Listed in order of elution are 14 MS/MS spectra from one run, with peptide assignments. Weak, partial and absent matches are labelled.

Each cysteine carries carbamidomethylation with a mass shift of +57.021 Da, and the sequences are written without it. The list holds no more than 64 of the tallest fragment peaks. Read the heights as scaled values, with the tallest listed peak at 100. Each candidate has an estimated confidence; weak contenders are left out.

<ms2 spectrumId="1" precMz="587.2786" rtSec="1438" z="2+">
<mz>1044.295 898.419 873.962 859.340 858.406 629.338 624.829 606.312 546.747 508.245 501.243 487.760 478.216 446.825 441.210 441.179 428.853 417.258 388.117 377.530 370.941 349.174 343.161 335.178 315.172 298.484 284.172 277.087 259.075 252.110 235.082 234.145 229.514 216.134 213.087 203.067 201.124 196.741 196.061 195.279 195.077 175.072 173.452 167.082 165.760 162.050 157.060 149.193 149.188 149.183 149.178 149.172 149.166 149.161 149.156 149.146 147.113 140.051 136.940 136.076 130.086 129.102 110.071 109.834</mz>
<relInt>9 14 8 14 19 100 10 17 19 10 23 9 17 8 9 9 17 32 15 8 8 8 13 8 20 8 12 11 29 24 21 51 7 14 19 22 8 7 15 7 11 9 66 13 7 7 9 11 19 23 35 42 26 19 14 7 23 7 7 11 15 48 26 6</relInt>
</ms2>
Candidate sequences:
  SDINDPDNRK - 70%
  other - 30%
Labelled peaks:
129.102 y_1-H2O
130.086 y_1-NH3
147.113 y_1
175.072 a_2
203.067 b_2
315.172 y_5(2+)
343.161 DIN internal
417.258 y_3
629.338 y_5
858.406 y_7
Probably co-isolated: EM(ox)EYKEDSK [z=2] - y_2 234.145, b_2 277.087, y_3 349.174, y_4 478.216, y_5 606.312, y_7 898.419

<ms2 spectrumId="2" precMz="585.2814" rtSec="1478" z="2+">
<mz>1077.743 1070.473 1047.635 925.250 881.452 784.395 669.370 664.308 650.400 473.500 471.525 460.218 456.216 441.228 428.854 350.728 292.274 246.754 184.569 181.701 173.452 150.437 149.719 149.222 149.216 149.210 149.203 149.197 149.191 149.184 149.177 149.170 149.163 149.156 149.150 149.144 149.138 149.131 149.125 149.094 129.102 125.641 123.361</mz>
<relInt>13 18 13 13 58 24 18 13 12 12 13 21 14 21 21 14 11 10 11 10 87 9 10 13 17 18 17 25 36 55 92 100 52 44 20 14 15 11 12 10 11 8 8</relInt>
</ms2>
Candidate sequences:
  SSNPDSLNHAK - 75%
  other - 25%
Labelled peaks:
129.102 y_1-H2O
441.228 y_8(2+)
669.370 y_6
784.395 y_7
881.452 y_8

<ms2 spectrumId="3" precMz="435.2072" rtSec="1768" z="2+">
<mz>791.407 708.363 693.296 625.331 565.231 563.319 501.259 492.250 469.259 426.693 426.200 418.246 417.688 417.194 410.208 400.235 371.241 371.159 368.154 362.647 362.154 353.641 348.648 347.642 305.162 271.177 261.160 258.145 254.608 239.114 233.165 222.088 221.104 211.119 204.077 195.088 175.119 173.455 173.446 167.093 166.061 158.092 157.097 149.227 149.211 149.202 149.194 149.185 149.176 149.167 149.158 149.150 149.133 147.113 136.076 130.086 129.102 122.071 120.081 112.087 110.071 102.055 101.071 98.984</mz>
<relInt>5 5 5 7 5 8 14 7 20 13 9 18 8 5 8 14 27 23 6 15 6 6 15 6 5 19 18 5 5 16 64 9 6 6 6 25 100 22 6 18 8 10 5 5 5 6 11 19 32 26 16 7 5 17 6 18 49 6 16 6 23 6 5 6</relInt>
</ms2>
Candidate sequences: unidentified

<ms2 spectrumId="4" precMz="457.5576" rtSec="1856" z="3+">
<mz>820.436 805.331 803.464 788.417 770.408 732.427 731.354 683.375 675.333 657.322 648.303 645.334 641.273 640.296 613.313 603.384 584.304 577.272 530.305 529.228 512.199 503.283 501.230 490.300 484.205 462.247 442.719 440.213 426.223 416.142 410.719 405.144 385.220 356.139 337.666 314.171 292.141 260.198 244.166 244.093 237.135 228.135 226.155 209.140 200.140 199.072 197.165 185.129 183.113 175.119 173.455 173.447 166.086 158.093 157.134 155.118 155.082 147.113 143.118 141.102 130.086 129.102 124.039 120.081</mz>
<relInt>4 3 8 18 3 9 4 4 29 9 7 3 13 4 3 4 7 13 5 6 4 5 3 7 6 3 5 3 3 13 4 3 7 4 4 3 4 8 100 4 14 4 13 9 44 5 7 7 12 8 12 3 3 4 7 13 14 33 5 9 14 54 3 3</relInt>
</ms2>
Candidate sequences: not identified

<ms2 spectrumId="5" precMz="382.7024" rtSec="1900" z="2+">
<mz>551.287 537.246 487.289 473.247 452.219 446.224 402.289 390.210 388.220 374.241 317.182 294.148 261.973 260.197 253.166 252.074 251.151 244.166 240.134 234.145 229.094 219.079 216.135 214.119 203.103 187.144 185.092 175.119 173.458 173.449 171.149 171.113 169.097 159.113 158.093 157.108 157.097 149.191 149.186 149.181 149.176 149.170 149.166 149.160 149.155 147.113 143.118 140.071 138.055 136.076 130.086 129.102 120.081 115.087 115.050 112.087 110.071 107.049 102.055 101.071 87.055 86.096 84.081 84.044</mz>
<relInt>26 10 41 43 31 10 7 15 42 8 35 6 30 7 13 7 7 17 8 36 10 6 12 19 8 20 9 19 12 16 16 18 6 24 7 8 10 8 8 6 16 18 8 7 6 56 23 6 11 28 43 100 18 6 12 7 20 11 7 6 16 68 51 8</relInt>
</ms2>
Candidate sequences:
  GGVVAM(ox)SK - 75%
  other - 25%
Labelled peaks:
84.081 Imm-K-NH3
87.055 a_2
115.050 b_2
129.102 y_1-H2O
130.086 y_1-NH3
147.113 y_1
214.119 b_3
216.135 y_2-H2O
234.145 y_2
317.182 y_3-CH4SO
388.220 y_4-CH4SO
452.219 y_4
487.289 y_5-CH4SO
551.287 y_5

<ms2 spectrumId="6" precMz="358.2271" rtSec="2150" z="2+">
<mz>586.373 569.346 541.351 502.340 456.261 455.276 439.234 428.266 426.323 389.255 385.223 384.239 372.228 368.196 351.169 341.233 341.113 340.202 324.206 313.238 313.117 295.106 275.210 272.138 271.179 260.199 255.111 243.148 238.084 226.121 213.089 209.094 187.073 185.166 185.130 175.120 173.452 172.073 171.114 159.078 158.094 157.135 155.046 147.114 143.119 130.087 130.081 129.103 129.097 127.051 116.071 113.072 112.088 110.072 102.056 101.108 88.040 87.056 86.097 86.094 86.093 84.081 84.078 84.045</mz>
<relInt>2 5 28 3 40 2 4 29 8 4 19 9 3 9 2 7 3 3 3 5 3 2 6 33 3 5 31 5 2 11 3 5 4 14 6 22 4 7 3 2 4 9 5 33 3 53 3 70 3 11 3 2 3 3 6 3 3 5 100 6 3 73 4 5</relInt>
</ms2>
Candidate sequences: unknown

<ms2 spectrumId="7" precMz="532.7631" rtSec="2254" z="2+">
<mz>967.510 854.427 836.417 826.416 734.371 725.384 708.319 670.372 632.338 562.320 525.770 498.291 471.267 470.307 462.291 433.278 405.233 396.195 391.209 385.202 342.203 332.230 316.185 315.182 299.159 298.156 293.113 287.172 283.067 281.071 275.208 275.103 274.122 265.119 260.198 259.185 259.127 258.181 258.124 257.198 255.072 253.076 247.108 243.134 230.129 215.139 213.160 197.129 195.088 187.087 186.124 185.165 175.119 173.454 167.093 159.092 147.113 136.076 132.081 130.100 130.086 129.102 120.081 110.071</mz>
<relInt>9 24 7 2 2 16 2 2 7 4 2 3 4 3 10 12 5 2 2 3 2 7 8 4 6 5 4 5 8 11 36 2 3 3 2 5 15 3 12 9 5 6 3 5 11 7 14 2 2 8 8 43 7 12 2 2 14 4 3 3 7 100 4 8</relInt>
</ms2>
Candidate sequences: none found

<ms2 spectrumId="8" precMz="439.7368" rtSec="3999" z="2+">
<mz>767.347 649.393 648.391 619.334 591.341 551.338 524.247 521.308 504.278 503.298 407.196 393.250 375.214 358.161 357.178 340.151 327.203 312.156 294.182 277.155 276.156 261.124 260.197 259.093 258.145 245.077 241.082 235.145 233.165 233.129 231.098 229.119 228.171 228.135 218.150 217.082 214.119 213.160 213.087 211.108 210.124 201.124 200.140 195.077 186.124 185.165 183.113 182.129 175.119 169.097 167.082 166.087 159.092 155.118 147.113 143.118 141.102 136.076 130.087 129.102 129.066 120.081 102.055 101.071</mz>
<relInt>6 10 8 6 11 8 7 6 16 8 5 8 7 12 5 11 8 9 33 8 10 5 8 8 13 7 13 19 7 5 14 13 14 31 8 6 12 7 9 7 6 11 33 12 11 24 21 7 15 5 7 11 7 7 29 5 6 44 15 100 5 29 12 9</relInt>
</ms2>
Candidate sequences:
  EEVQVKF - 95%
Modifications: none | Elemental formula: C40H63N9O13
Labelled peaks:
101.071 Imm-Q
102.055 a_1
120.081 Imm-F
166.087 y_1
231.098 a_2
241.082 b_2-H2O
259.093 b_2
277.155 y_2-NH3
294.182 y_2
327.203 VQV internal
340.151 b_3-H2O
357.178 EVQ internal
358.161 b_3
375.214 y_6(2+)
393.250 y_3
503.298 y_4-H2O
504.278 y_4-NH3
521.308 y_4

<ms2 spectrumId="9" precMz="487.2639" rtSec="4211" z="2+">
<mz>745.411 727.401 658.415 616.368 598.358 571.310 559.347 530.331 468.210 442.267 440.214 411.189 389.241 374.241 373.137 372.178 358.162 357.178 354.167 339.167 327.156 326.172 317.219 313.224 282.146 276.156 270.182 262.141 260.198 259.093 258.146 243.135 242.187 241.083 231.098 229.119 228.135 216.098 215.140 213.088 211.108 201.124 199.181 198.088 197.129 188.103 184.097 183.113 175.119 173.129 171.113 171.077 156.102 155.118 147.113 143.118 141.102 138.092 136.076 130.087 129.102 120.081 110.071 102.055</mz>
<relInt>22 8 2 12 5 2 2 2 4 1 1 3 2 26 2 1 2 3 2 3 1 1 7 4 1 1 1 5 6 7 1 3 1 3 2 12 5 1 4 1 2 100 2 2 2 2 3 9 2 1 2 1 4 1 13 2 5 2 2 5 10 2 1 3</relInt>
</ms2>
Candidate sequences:
  DLEEIGGLK - 90%
Modifications: none | Elemental formula: C42H72N10O16
Labelled peaks:
102.055 Imm-E
129.102 y_1-H2O
130.087 y_1-NH3
143.118 IG-CO internal
147.113 y_1
171.113 IG internal
201.124 a_2
211.108 b_2-H2O
215.140 LE-CO internal
228.135 IGG internal
229.119 b_2
231.098 EE-CO internal
241.083 EE-H2O internal
242.187 y_2-H2O
243.135 LE internal
259.093 EE internal
260.198 y_2
317.219 y_3
354.167 LEE-H2O internal
357.178 EIGG internal
358.162 b_3
372.178 LEE internal
374.241 y_4
598.358 y_6-H2O
616.368 y_6
727.401 y_7-H2O
745.411 y_7

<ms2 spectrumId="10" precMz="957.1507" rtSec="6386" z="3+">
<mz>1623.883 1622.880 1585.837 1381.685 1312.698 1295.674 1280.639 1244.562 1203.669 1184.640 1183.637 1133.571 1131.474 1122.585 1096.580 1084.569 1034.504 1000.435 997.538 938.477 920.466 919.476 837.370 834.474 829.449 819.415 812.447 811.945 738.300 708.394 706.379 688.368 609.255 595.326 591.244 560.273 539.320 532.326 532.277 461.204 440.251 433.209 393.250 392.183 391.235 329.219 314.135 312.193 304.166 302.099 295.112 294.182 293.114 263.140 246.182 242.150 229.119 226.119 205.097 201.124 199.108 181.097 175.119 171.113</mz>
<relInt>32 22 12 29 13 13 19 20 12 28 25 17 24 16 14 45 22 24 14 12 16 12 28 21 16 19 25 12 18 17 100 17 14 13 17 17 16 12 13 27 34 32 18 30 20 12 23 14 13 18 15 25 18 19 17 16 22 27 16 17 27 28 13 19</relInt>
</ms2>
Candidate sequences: no reliable match

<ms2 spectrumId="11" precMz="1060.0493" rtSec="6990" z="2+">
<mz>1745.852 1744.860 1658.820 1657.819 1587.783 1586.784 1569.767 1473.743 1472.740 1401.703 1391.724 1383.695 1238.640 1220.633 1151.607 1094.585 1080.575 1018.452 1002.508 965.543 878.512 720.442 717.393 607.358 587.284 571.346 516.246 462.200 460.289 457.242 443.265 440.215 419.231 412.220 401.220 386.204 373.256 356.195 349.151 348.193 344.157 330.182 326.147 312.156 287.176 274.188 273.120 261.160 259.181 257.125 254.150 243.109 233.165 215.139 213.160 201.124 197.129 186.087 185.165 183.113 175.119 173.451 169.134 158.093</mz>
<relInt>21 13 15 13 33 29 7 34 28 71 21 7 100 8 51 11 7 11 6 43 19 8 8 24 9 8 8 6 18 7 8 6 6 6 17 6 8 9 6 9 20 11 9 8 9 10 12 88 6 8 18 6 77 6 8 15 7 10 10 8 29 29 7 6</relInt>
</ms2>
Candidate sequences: no reliable match
Seems to contain ions of: LFISANAYSGESGTIFSVVR [z=2] - y_1 175.119, b_2 261.160, y_2 274.188, y_3 373.256, y_4 460.289, y_5 607.358, b_7 717.393, y_6 720.442, y_8 878.512, y_9 965.543, y_10 1094.585, y_11 1151.607, y_12 1238.640, y_13 1401.703, y_14 1472.740, y_15 1586.784, y_16 1657.819, y_17 1744.860

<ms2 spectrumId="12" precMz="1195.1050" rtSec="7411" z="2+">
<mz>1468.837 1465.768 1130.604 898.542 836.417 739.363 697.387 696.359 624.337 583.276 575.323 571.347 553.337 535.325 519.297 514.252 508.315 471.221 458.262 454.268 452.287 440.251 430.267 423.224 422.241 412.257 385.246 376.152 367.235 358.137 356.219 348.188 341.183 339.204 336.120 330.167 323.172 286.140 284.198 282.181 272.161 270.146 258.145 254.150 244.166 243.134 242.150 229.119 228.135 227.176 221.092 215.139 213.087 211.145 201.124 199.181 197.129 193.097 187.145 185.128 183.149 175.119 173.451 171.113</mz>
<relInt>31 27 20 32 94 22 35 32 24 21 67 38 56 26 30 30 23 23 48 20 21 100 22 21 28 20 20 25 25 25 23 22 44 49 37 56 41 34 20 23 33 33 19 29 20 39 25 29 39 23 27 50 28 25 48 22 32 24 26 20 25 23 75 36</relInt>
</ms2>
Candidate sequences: unknown

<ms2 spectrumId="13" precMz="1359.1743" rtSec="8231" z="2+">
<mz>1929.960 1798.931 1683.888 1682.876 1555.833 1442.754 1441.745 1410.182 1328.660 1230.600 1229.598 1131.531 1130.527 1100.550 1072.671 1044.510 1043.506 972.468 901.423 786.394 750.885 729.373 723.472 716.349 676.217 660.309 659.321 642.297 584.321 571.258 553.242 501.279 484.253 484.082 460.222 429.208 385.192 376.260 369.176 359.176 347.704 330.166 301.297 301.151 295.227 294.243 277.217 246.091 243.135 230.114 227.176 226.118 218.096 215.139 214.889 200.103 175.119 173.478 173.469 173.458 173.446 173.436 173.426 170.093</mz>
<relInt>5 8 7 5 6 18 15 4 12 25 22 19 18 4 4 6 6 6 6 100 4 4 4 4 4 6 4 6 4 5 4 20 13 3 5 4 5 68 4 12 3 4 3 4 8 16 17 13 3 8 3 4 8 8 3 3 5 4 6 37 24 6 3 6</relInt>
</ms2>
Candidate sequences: no peptide assigned

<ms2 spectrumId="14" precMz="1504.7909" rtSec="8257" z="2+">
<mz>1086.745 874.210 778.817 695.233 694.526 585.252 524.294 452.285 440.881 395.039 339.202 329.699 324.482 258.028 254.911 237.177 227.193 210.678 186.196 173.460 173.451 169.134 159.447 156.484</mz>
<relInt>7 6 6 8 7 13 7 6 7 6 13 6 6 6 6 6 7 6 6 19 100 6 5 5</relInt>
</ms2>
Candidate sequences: no confident match

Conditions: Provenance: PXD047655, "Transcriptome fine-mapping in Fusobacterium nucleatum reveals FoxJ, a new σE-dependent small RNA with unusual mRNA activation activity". Species sampled: Fusobacterium nucleatum subsp. nucleatum ATCC 23726. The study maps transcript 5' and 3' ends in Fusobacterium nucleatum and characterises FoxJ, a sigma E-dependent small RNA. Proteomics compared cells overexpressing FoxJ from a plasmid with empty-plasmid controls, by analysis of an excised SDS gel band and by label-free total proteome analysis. Protease for the digest: trypsin. Measured on Orbitrap Fusion (HCD).